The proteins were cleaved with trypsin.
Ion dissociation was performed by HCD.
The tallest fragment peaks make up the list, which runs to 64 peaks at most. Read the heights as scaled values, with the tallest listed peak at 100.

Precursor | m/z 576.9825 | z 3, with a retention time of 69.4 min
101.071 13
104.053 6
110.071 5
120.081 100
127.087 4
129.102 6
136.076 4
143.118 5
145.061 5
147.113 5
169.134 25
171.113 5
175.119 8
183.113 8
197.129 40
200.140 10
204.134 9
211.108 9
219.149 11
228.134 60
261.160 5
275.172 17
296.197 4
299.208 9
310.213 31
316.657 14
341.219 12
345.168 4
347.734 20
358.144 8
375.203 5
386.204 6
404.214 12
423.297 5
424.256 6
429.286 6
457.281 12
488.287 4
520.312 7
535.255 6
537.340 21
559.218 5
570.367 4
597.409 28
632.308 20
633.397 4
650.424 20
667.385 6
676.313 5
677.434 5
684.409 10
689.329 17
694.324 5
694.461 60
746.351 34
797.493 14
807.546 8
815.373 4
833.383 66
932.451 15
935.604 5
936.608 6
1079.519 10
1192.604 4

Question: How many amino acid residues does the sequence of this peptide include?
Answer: Length: 17 residues.

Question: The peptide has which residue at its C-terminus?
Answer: That is lysine (K).

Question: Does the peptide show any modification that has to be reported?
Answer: No, none.

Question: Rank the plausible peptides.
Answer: LNIPVIFVSGGPMEAGK, 0.99

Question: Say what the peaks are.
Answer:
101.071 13 ?
104.053 6 immonium M
110.071 5 ?
120.081 100 immonium F
127.087 4 ?
129.102 6 y1-H2O+
136.076 4 ?
143.118 5 ?
145.061 5 int(SG)
147.113 5 y1+
169.134 25 int(PV-CO)
171.113 5 ?
175.119 8 ?
183.113 8 ?
197.129 40 int(PV)
200.140 10 a2+
204.134 9 y2+
211.108 9 b2-NH3+
219.149 11 ?
228.134 60 b2+
261.160 5 int(IF)
275.172 17 y3+
296.197 4 ?
299.208 9 ?
310.213 31 int(IPV)
316.657 14 y6++
341.219 12 b3+
345.168 4 y7++
347.734 20 ?
358.144 8 int(PME)
375.203 5 ?
386.204 6 y4-H2O+
404.214 12 y4+
423.297 5 int(IPVI)
424.256 6 int(NIPV)
429.286 6 ?
457.281 12 int(PVIF)
488.287 4 ?
520.312 7 b5-NH3+
535.255 6 y5+
537.340 21 b5+
559.218 5 ?
570.367 4 ?
597.409 28 ?
632.308 20 y6+
633.397 4 b6-NH3+
650.424 20 b6+
667.385 6 ?
676.313 5 ?
677.434 5 ?
684.409 10 ?
689.329 17 y7+
694.324 5 ?
694.461 60 ?
746.351 34 y8+
797.493 14 b7+
807.546 8 ?
815.373 4 y9-H2O+
833.383 66 y9+
932.451 15 y10+
935.604 5 ?
936.608 6 ?
1079.519 10 y11+
1192.604 4 y12+

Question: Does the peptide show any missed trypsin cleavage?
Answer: The peptide contains none.